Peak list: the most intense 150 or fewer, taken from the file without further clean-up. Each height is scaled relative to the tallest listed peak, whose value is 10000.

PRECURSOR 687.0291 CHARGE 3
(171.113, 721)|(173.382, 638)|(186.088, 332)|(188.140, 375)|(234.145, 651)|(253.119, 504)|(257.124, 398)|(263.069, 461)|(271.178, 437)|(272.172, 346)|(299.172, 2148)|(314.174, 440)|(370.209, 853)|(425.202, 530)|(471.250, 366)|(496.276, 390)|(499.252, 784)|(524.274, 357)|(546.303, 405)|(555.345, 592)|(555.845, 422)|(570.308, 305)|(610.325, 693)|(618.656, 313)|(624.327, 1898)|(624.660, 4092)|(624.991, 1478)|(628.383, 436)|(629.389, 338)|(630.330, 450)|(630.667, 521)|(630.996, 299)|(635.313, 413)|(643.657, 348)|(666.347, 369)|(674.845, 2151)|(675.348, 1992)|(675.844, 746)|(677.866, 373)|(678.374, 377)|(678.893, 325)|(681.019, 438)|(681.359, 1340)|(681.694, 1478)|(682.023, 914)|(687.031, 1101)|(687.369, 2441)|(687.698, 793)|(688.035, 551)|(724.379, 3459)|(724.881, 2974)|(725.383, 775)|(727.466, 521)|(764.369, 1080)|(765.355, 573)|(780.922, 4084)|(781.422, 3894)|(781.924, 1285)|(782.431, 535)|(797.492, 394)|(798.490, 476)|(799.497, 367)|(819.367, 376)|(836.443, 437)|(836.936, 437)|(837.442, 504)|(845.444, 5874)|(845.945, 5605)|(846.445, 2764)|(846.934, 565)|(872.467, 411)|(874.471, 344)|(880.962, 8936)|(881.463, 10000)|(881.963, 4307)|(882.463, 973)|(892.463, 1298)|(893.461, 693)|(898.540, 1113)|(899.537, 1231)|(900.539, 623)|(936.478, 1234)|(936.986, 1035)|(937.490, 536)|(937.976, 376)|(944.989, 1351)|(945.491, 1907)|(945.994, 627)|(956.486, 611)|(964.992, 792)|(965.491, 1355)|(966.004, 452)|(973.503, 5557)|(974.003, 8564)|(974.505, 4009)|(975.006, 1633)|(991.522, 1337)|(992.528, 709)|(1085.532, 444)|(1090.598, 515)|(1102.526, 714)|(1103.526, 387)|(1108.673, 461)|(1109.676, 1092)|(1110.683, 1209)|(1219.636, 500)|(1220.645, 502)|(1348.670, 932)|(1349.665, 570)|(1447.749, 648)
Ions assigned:
mz,ion
171.113,b2+
186.088,int GQ
234.145,y2+
257.124,int GQA
271.178,a3+
299.172,b3+
314.174,int AEL
370.209,b4+
499.252,b5+
610.325,y11++
630.330,y17+++
630.667,y17+++ 13C
630.996,y17+++ 13C2
635.313,y6+
674.845,y12++
675.348,y12++ 13C
675.844,y12++ 13C2
681.359,precursor-NH3+++
681.694,precursor-NH3+++ 13C
682.023,precursor-NH3+++ 13C2
687.031,precursor+++
687.369,precursor+++ 13C
687.698,precursor+++ 13C2
688.035,precursor+++ 13C3
724.379,y13++
724.881,y13++ 13C
725.383,y13++ 13C2
764.369,y7+
780.922,y14++
781.422,y14++ 13C
781.924,y14++ 13C2
782.431,y14++ 13C3
836.443,y15-H2O++
845.444,y15++
845.945,y15++ 13C
846.445,y15++ 13C2
880.962,y16++
881.463,y16++ 13C
881.963,y16++ 13C2
882.463,y16++ 13C3
892.463,y8+
893.461,y8+ 13C
936.478,y17-NH3++
936.986,y17-NH3++ 13C
937.490,y17-NH3++ 13C2
944.989,y17++
945.491,y17++ 13C
945.994,y17++ 13C2
964.992,y18-NH3++
965.491,y18-NH3++ 13C
973.503,y18++
974.003,y18++ 13C
974.505,y18++ 13C2
975.006,y18++ 13C3
991.522,y9+
992.528,y9+ 13C
1090.598,y10+
1219.636,y11+
1220.645,y11+ 13C
1348.670,y12+
1349.665,y12+ 13C
1447.749,y13+
Plausible peptides:
1. LGQAELVEEVVKEC[Carbamidomethyl]GALSK, probability 99%
Mods: carbamidomethylation on C14
Monoisotopic mass: 2058.0667 Da
Mass error: -0.6 ppm
Explained intensity: 79%
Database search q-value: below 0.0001
Organism: Ferrimicrobium acidiphilum
Stretches of unproven order: C14-L17, S18-K19

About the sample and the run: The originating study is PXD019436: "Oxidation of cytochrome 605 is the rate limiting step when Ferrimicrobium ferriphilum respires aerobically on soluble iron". The sample was taken from Ferrimicrobium acidiphilum DSM 19497. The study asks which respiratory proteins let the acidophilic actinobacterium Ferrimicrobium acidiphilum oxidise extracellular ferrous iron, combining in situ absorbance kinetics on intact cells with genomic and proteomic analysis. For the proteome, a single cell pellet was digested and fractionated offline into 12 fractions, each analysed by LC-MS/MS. Sample conditions: strain: DSM 19497; material: cells. Protease for the digest: trypsin. Spectra were recorded on Orbitrap Fusion using HCD fragmentation.